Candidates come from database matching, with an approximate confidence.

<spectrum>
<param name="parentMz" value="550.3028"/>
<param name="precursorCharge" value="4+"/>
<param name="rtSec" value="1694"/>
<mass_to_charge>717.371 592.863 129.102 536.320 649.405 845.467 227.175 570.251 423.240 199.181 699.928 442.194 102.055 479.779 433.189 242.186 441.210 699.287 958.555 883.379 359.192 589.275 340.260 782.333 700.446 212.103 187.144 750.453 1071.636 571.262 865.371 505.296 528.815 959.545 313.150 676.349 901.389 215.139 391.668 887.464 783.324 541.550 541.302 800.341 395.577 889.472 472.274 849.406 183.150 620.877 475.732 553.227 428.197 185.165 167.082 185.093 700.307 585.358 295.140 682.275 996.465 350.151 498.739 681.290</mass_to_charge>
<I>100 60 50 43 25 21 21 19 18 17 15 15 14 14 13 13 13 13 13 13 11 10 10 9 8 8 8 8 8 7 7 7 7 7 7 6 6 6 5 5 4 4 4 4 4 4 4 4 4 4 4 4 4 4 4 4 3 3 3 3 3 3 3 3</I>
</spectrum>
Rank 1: PNTQEETTLILLKPDCVRK [99%]
Mods: none
Formula: C95H164N26O31S
Calculated monoisotopic mass: 2197.1777 Da
Precursor error: +2.0 ppm
Bond coverage: 13 of 18
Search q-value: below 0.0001
Protein: nucleoside-diphosphate kinase (Amuc_1580, B2ULL3)
Precursor neutral mass: 2197.182 Da
Order taken from the database: P1-N2, P14-D15, C16-K19
Peak assignments:
102.055 E immonium
129.102 y1-H2O
187.144 int(TL-CO)
199.181 int(LI-CO)
212.103 b2
215.139 int(TL)
227.175 int(LI)
242.186 int(LK)
295.140 b3-H2O
313.150 b3
340.260 int(LIL)
359.192 y6++
395.577 y10+++
423.240 y7++
441.210 b4
479.779 y8++
505.296 y4
536.320 y9++
553.227 b5-NH3
570.251 b5
571.262 int(PDCVR)
592.863 y10++
649.405 y11++
681.290 b6-H2O
682.275 b6-NH3
699.928 y12++
717.371 y6
750.453 y13++
782.333 b7-H2O
783.324 b7-NH3
800.341 b7
845.467 y7
883.379 b8-H2O
901.389 b8
958.555 y8
996.465 b9-H2O
1071.636 y9

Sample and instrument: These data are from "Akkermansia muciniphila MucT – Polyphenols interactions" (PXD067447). The sample derives from Akkermansia muciniphila ATCC BAA-835. Sample conditions: strain: MucT (ATCC BAA-835); material: cells; medium: basal medium; treatment: vehicle control; time: 12 h. The proteins had been digested by trypsin. Fragment spectra were generated by HCD and measured on Orbitrap Exploris 480.